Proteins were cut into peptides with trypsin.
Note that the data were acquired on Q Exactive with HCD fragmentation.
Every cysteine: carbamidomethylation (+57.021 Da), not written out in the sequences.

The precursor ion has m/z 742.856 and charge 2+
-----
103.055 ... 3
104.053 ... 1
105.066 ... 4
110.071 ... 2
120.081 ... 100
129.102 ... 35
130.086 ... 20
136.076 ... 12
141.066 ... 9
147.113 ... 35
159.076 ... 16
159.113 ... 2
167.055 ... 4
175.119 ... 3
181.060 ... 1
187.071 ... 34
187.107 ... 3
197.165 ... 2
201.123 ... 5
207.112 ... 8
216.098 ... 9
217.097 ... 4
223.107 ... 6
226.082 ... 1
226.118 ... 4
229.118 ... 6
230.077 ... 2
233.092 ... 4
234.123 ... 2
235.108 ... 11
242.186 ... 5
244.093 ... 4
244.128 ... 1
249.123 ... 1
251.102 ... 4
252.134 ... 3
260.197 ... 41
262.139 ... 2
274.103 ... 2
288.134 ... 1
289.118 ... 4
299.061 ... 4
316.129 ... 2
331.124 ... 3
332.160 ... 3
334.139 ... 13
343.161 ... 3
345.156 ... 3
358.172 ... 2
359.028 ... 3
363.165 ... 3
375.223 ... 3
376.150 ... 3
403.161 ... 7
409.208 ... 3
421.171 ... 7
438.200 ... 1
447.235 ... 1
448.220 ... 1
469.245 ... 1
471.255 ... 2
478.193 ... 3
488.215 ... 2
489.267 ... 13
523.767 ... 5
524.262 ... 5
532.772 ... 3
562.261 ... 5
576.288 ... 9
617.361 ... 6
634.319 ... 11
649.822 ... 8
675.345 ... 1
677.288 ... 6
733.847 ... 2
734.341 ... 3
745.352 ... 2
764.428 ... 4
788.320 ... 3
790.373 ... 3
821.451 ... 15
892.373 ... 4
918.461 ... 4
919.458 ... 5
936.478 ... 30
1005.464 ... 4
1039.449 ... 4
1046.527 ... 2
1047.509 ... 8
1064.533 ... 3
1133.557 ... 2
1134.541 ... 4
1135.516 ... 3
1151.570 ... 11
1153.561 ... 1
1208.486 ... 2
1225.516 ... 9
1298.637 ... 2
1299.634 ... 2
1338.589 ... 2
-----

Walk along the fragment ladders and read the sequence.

The neutral mass is 1483.697 Da for the 2+ precursor at m/z 742.856.

Reading from the C-terminal end, the y series starts at water plus a proton (19.018):
y1 147.113: +128.095 = K
y2 260.197: +113.084 = L/I
y3 375.223: +115.026 = D
y4 489.267: +114.044 = N
y5 617.361: +128.094 = K
y6 764.428: +147.067 = F
y7 821.451: +57.023 = G
y8 936.478: +115.027 = possibly D
y9 1064.533: +128.055 = Q
y10 1151.570: +87.037 = S
y11 1298.637: +147.067 = F
Mass difference, last y ion to MH+: 186.07 = a gap, perhaps W, or A + D, or E + G

b ladder (N-terminus first), start = proton (1.007):
b ion 187.071: +186.064 = a gap, perhaps W, or A + D, or E + G
b ion 334.139: +147.068 = F
b ion 421.171: +87.032 = S
b ion 1225.516: +804.345 = an unresolved gap
b ion 1338.589: +113.073 = L/I
Last b -> MH+ - H2O (whole peptide): 128.11 = K

Combined: (186.064 Da)FSQ(115.027 Da)GFKNDLK. These steps give only the mass of each gap. L stands for leucine or isoleucine, which have the same mass.

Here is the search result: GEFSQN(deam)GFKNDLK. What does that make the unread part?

186.064 = GE (calculated 186.064)
115.027 = N(deam) (calculated 115.027)
Its calculated mass is 1483.694 Da, and the precursor gives 1483.697.

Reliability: firm, 99%
Interpreted peaks: 147.113 y1; 260.197 y2; 375.223 y3; 489.267 y4; 617.361 y5; 764.428 y6; 821.451 y7; 936.478 y8; 1064.533 y9; 532.772 y9(2+); 1151.570 y10; 576.288 y10(2+); 1298.637 y11; 649.822 y11(2+); 187.071 b2; 334.139 b3; 421.171 b4; 1225.516 b11; 1338.589 b12; 129.102 y1-H2O; 130.086 y1-NH3; 242.186 y2-H2O; 471.255 y4-H2O; 918.461 y8-H2O; 919.458 y8-NH3; 1046.527 y9-H2O; 1047.509 y9-NH3; 523.767 y9-H2O(2+); 524.262 y9-NH3(2+); 1133.557 y10-H2O; 1134.541 y10-NH3; 316.129 b3-H2O; 403.161 b4-H2O; 1208.486 b11-NH3; 159.076 a2; 733.847 prec-H2O(2+); 734.341 prec-NH3(2+); 201.123 int DL-CO; 207.112 int FS-CO; 216.098 int SQ; 217.097 int FS-H2O; 229.118 int DL; 230.077 int ND; 235.108 int FS; 244.093 int QN(deam); 331.124 int SQN(deam); 343.161 int NDL; 345.156 int FSQ-H2O; 358.172 int KND; 363.165 int FSQ; 447.235 int GFKN; 448.220 int N(deam)GFK; 478.193 int FSQN(deam); 120.081 immonium F; 1299.634 y11 M+1